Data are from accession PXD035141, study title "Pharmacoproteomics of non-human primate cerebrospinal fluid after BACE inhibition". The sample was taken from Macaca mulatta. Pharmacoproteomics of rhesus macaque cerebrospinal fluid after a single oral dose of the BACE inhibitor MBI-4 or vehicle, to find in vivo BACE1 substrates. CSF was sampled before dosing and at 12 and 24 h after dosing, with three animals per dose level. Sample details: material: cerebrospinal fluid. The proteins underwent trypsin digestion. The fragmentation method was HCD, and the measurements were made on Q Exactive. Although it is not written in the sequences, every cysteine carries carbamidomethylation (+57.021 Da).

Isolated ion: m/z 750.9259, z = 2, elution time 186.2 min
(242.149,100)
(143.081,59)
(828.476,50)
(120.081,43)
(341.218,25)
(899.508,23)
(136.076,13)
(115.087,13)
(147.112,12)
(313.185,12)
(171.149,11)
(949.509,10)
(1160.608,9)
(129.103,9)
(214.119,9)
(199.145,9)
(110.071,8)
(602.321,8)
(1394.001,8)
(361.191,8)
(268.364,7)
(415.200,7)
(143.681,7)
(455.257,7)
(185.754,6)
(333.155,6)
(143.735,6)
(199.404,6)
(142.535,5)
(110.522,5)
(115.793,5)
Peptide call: [Carbamyl]-VVVNFAPTIQEIK
Assignment confidence: 90%
Molecular formula: C69H113N17O20
Monoisotopic mass: 1499.8348 Da
Mass error: +1.6 ppm
Matched intensity: 80%
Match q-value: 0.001
Measured neutral mass: 1499.837 Da
Labelled peaks:
mz,ion
147.112,y1
828.476,y7
899.508,y8
1160.608,y10
143.081,b1
242.149,b2
341.218,b3
455.257,b4
602.321,b5
129.103,y1-H2O
115.087,a1
171.149,internal VV-CO
199.145,internal VV
214.119,internal VN
313.185,internal VVN
333.155,internal NFA
120.081,imm(F)